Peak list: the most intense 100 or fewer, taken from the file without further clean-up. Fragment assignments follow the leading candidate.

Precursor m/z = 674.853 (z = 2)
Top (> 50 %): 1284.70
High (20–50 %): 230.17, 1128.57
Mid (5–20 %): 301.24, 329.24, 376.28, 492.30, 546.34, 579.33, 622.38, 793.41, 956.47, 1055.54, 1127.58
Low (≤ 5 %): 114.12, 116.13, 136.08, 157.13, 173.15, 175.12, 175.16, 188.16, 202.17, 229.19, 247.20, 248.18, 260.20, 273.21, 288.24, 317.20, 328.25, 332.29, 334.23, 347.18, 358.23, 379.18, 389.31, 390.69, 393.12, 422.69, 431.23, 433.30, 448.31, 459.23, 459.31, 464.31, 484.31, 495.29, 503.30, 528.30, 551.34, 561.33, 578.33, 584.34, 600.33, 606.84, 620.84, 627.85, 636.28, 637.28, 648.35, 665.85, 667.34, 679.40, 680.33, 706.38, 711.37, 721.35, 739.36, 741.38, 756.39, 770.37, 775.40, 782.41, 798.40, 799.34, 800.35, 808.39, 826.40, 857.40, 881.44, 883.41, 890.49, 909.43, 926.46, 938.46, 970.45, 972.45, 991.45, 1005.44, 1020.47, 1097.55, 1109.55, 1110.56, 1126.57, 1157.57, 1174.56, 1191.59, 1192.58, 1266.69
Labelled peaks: [(376.28, "y1 +K[TMT6plex]"), (770.37, "y4 +C[Carbamidomethyl]SM[Oxidation]"), (857.40, "y5 +S"), (1020.47, "y6 +Y"), (329.24, "b1 +[TMT6plex]-V"), (492.30, "b2 +Y"), (579.33, "b3 +S"), (739.36, "b4 +C[Carbamidomethyl]"), (826.40, "b5 +S"), (459.31, "y2-CH4SO"), (546.34, "y3-CH4SO"), (706.38, "y4-CH4SO"), (793.41, "y5-CH4SO"), (956.47, "y6-CH4SO"), (561.33, "b3-H2O"), (721.35, "b4-H2O"), (808.39, "b5-H2O"), (909.43, "b6-CH4SO"), (301.24, "a1"), (464.31, "a2"), (551.34, "a3"), (711.37, "a4"), (798.40, "a5"), (665.85, "prec-H2O++"), (136.08, "Imm-Y"), (230.17, "intact tag")]
Rank 1: [TMT6plex]-VYSC[Carbamidomethyl]SM[Oxidation]K[TMT6plex]
Probability correct: 0.99
Modified residues: a TMT 6/10/11-plex tag on the N-terminus, carbamidomethylation on C4, oxidation on M6 and a TMT 6/10/11-plex tag on K7; Monoisotopic mass: 1347.6932 Da; Matched intensity: 40%; Backbone bonds with an ion: 6 of 6; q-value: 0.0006; Organism: Mus musculus; Neutral mass: 1347.691 Da

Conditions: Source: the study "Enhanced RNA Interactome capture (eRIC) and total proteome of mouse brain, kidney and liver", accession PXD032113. Sample: Mus musculus. Digest: trypsin. These spectra were measured on Orbitrap Fusion Lumos.